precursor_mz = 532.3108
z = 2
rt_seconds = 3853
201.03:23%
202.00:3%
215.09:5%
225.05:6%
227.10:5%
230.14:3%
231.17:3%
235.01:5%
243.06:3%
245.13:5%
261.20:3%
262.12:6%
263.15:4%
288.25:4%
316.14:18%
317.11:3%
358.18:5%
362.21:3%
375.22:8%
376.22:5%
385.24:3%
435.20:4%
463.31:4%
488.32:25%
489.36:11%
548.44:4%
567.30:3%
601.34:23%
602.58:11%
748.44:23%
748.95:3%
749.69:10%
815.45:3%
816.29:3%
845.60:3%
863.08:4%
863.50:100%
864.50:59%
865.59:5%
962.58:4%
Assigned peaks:
201.03  b2+
245.13  y2-NH3+
262.12  y2+
288.25  a3+
316.14  b3+
358.18  y3-NH3+
375.22  y3+
435.20  a4+
463.31  b4+
488.32  y4+
489.36  y4+ isotope
601.34  y5+
748.44  y6+
863.50  y7+
864.50  y7+ isotope
962.58  y8+
Interpretation: TVDFILISR [99%]
Modified residues: none | Formula: C49H82N12O14 | Calculated mass: 1062.6073 Da | Mass error: -0.3 ppm | Backbone bonds with an ion: 7 of 8 | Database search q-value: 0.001 | Cleavage: one end was not made by the enzyme | Order not fixed by the main ion series: S8-R9

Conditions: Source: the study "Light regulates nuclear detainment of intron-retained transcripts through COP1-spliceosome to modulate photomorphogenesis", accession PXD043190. The sample was obtained from Arabidopsis thaliana. The sample: genotype: DCS5 overexpression (YFP tag); treatment: immunoprecipitation bait DCS5 (YFP tag). Digestion: trypsin. Mass spectrometer: Orbitrap Fusion. Fragmentation method: HCD. Fragment tolerance: 0.5 m/z.